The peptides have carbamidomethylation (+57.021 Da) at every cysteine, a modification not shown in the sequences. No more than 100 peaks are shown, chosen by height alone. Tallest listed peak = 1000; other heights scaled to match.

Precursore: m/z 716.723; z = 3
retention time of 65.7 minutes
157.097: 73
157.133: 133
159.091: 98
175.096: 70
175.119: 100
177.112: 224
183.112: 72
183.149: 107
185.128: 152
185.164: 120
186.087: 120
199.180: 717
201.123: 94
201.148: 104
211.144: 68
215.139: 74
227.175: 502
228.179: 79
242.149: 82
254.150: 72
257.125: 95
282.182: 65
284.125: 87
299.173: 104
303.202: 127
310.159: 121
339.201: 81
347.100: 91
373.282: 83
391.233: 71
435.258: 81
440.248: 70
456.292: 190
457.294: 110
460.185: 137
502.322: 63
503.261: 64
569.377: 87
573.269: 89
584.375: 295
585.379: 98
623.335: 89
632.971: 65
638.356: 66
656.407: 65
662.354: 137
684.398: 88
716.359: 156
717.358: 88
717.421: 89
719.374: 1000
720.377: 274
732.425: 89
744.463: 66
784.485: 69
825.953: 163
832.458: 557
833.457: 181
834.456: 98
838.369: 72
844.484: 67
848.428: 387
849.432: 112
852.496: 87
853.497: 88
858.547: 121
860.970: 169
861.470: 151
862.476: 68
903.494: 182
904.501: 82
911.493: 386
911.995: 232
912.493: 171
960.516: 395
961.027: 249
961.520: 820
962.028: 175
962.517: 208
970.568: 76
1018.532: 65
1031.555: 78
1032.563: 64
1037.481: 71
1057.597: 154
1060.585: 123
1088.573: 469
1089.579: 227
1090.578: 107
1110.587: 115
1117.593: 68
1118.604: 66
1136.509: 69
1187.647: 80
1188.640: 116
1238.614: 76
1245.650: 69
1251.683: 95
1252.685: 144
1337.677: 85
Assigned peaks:
y3 +LLK: 373.282
y4 +E: 502.322
y5 +C: 662.354
y6 +G: 719.374
y7 +I: 832.458
y8 +A: 903.494
y9 +G: 960.516
y10 +A: 1031.555
y11 +G: 1088.573
y12 +V: 1187.647
b2 +LA: 185.128
b7: 848.428
b8 +I: 961.520
b9 +V: 1060.585
b10 +G: 1117.593
b11 +A: 1188.640
b12 +G: 1245.650
b12 2+: 623.335
a2: 157.133
internal GAG: 186.087
internal GAI: 242.149
internal GAGA: 257.125
internal GAIG: 299.173
internal GCE: 347.100
internal IGCE: 460.185
W immonium: 159.091
y6 isotope: 720.377
y7 isotope: 833.457
y7 2nd isotope: 834.456
b7 isotope: 849.432
y8 isotope: 904.501
b8 isotope: 962.517
y10 isotope: 1032.563
y11 isotope: 1089.579
y11 2nd isotope: 1090.578
b10 isotope: 1118.604
Leading candidate: LADSKWFIVGAGAIGCELLK
Match probability: 99%
Mods: only the fixed ones
Chemical formula: C99H158N24O27S
Backbone bonds with an ion: 12 of 19
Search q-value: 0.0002
Species: Drosophila melanogaster
Another precursor seems to contribute: LLTQARPQLDVFLKYAKVELTPPTPADIPAIR (5+), giving y1 175.119, b2 227.175, y4 456.292, y5 569.377, y6 684.398, y8 852.496

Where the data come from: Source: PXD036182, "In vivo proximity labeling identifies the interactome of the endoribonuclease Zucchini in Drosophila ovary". The sample originates from Drosophila melanogaster. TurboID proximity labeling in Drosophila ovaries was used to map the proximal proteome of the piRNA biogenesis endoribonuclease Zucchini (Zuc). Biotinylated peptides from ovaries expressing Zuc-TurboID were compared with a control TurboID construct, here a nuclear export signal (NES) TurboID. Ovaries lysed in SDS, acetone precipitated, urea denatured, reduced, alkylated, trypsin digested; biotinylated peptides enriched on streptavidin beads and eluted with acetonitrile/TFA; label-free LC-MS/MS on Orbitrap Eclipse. Sample details: material: ovary; extract: streptavidin-enriched biotinylated peptides. Proteins were proteolysed with trypsin. The instrument in this experiment was Orbitrap Eclipse; ions were fragmented by HCD.